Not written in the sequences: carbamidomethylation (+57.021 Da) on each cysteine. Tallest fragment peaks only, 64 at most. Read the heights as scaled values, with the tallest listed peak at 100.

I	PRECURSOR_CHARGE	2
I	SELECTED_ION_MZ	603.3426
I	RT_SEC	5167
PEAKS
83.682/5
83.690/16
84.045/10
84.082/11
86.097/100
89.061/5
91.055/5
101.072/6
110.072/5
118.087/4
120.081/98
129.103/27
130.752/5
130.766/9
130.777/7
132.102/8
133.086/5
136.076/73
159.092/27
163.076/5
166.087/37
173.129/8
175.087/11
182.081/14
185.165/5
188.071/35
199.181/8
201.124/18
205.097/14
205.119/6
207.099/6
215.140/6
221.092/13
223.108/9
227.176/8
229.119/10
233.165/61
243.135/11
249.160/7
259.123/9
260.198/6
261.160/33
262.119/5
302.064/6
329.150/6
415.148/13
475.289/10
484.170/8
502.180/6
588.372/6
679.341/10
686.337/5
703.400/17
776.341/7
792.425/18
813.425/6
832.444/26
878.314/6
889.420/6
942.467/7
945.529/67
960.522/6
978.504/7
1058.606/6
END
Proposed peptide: FLLEDLSQKL
Chance of being right: 0.99
Could also be: n/a
Mods: none | Formula: C56H92N12O17 | Calculated monoisotopic mass: 1204.6703 Da | Explained intensity: 51% | Bonds covered: 8 of 9 | Protein match: Fanconi anemia group D2 protein (FANCD2, Q9BXW9) | Protein positions: 967-976 | Precursor neutral mass: 1204.671 Da | Order not fixed by the main ion series: S7-Q8
Marked peaks: 84.045: imm. E-H2O | 84.082: imm. K-NH3 | 86.097: imm. L/I | 101.072: imm. Q | 120.081: imm. F | 132.102: y1 | 173.129: LS-CO internal | 199.181: LL-CO internal | 201.124: LS internal | 215.140: LE-CO internal | 227.176: LL internal | 233.165: a2 | 243.135: LE internal | 260.198: y2 | 261.160: b2 | 475.289: y4 | 588.372: y5 | 703.400: y6 | 832.444: y7 | 945.529: y8 | 1058.606: y9
Further peaks fit a co-eluting peptide: DLWLEREVF [z=2] - 166.087: y1 | 229.119: b2 | 679.341: y5 | 792.425: y6 | 813.425: b6 | 942.467: b7 | 978.504: y7

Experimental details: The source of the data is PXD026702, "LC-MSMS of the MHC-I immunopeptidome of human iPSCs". This sample is of Homo sapiens origin. The study profiles MHC class I-presented peptides of human induced pluripotent stem cells to find pluripotency-associated peptides that could serve as shared tumor-specific antigens. Three iPSC lines were analysed either untreated or after interferon gamma treatment to raise MHC-I levels, each in two technical injections. Enzyme field: none; sample not digested. Data acquired on Q Exactive HF.